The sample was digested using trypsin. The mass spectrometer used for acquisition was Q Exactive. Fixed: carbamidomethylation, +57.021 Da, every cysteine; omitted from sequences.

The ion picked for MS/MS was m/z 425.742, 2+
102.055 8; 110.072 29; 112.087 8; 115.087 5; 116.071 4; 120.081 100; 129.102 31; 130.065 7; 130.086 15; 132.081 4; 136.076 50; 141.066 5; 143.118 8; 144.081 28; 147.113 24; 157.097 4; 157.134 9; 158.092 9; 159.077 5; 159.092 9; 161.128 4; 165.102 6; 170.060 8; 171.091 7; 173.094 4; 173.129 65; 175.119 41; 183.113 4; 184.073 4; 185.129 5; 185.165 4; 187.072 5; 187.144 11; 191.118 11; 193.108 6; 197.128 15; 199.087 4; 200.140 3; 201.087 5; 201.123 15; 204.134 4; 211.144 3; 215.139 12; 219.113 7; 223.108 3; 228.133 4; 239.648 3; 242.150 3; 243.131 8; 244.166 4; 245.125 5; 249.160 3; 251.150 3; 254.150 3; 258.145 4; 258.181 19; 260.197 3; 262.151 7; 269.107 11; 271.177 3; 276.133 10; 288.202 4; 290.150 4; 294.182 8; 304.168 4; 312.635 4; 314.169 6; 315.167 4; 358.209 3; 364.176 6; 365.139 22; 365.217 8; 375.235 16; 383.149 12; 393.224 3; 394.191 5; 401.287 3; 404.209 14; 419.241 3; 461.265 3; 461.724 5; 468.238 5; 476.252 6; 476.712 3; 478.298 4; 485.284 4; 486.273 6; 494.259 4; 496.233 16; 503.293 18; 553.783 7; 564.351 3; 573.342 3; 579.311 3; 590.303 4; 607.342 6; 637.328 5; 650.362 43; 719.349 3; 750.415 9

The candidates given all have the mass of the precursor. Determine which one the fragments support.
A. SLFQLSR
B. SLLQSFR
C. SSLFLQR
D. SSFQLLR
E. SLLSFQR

A.

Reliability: firm
Fragment matches: imm R-NH3 = 112.087, imm F = 120.081, y1-NH3 = 158.092, a2 = 173.129, y1 = 175.119, b2-H2O = 183.113, b2 = 201.123, y2-NH3 = 245.125, y2 = 262.151, y3-NH3 = 358.209, y3 = 375.235, b4 = 476.252, y4-H2O = 485.284, y4 = 503.293, y5 = 650.362